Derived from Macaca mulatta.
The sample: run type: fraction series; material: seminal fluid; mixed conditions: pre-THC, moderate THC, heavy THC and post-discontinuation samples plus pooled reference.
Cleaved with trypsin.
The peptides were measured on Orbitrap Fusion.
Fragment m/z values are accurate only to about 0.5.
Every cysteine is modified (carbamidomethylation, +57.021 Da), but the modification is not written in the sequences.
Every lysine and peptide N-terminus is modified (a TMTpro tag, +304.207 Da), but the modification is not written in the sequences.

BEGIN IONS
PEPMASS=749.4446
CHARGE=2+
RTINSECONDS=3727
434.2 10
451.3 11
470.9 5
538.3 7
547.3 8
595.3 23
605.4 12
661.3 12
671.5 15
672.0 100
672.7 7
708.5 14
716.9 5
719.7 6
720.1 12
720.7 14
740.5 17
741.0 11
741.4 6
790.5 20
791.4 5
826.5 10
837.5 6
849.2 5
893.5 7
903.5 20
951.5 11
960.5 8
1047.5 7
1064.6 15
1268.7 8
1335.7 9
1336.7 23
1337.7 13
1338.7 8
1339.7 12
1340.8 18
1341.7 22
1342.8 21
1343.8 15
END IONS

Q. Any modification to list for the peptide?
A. The answer is no.

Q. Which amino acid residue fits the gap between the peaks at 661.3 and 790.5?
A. The gap amounts to 129.2; the matching residue is glutamate (E) at residue mass 129.0.

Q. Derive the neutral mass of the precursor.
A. Taking the proton mass 1.00728 off the m/z and then multiplying by 2 gives 1496.875 Da.

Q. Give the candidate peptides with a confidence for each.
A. ELNELGSK, confident

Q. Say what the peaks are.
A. 595.3 y3, 790.5 b4, 903.5 b5, 740.5 parent-18(2+), 1064.6 y7, 708.5 y4, 661.3 b3, 951.5 y6, 451.3 y1, 434.2 b1, 547.3 b2, 960.5 b6, 538.3 y2, 1047.5 b7, 837.5 y5, 791.4 b4 M+1

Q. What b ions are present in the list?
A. b1, b2, b3, b4, b5, b6 and b7.